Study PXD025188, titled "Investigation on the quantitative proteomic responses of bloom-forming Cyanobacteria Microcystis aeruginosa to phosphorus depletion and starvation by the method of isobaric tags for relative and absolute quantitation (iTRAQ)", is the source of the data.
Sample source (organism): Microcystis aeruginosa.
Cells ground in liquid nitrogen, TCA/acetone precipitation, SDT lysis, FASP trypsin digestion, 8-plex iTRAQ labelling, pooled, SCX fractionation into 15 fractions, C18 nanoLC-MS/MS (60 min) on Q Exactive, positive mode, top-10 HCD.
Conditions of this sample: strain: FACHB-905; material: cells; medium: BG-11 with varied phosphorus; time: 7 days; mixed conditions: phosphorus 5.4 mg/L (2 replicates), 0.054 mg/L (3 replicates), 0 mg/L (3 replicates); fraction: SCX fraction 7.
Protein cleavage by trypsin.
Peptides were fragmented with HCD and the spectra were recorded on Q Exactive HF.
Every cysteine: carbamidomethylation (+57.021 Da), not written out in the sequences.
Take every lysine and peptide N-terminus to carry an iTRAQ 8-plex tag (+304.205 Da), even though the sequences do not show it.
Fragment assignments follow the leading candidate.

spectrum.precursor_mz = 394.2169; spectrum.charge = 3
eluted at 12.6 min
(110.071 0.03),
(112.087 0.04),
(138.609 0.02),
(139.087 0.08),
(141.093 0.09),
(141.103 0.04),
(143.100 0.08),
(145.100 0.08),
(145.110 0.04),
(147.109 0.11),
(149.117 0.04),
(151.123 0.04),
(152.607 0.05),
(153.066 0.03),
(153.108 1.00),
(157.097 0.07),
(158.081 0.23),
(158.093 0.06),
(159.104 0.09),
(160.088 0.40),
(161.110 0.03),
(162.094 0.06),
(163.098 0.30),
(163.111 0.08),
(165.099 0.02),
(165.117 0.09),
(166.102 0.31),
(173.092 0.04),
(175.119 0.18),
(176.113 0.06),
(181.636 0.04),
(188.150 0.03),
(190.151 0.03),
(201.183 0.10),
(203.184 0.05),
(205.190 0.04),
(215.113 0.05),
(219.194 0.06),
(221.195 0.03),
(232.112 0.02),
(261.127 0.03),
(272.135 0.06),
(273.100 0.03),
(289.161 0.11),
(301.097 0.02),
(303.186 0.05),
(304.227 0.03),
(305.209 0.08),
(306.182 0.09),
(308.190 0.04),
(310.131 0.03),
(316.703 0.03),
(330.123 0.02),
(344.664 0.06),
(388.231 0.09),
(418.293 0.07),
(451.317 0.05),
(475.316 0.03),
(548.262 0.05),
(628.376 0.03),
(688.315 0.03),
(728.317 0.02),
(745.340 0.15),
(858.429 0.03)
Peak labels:
* 175.119 = y1 +R
* 289.161 = y2 +N
* 388.231 = y3 +V
* 548.262 = y4 +C
* 418.293 = b1 +L
* 475.316 = b2 +G
* 158.093 = y1-17
* 272.135 = y2-17
* 688.315 = y6-18
* 344.664 = y6-18^2
* 745.340 = y7-18
* 112.087 = immonium R-17
Best candidate: LGGTCVNR
Estimated probability: 99%
Molecular formula: C41[13C]7H85N16[15N]O15S
Bonds covered: 6 of 7
Organism: Microcystis aeruginosa
Neutral mass: 1179.629 Da